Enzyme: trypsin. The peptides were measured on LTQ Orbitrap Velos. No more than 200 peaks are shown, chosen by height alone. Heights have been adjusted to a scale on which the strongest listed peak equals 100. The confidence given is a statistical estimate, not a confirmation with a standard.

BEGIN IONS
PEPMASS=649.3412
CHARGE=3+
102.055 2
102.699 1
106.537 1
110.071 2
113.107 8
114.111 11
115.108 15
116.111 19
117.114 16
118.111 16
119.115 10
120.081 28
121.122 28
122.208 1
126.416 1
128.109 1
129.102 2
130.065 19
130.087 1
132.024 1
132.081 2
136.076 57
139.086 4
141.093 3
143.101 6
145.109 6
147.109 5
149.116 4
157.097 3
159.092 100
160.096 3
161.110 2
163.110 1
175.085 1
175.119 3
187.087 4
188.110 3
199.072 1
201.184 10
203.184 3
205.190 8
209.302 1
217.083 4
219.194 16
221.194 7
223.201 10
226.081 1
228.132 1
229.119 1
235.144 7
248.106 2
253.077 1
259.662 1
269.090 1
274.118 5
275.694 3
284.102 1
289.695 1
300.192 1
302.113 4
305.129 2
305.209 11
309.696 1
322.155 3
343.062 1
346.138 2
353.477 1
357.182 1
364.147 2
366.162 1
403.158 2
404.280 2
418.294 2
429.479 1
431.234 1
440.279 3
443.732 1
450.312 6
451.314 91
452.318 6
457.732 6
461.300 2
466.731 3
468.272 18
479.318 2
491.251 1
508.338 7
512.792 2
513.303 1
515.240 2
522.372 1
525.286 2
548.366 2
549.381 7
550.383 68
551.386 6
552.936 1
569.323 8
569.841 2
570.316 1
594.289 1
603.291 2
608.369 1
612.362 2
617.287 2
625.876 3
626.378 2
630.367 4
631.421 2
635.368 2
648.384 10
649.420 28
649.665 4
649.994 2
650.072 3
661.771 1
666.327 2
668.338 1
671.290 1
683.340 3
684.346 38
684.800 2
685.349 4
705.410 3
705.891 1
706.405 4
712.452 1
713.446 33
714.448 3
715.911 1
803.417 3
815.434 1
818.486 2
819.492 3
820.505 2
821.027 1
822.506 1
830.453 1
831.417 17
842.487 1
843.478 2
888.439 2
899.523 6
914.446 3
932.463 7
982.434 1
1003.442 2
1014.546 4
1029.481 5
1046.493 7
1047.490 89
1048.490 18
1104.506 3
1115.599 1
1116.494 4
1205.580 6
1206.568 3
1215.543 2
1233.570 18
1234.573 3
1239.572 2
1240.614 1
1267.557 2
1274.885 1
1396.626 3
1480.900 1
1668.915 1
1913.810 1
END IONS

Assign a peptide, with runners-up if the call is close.
(itraq8)-YTDFTDWYVK(itraq8)
Chance of being right: 99%

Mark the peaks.
immonium W 159.092 | y1 451.314 | b6 1047.490 | y2 550.383 | immonium Y 136.076 | b3 684.346 | y3 713.446 | tag reporter 121.122 | tag reporter 116.111 | b7 1233.570 | b1 468.272 | b6 isotope 1048.490 | b4 831.417 | tag reporter 117.114 | tag reporter 118.111 | tag reporter 115.108 | intact tag 305.209 | tag reporter 114.111 | tag reporter 119.115 | b2 569.323 | tag reporter 113.107 | b5 932.463 | y2 isotope 551.386 | y1 isotope 452.318 | y4 899.523 | DW-CO internal 274.118 | b6-H2O 1029.481 | DW internal 302.113 | y5 1014.546 | b3 isotope 685.349 | b7 isotope 1234.573 | y3 isotope 714.448 | a1 440.279 | y2++ 275.694 | b8 1396.626 | immonium W isotope 160.096 | a4 803.417 | b5-H2O 914.446 | TDW internal 403.158 | TDF-H2O internal 346.138 | b7-H2O 1215.543 | TDF internal 364.147 | b3-H2O 666.327 | y6 1115.599

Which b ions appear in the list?
b1, b2, b3, b4, b5, b6, b7 and b8.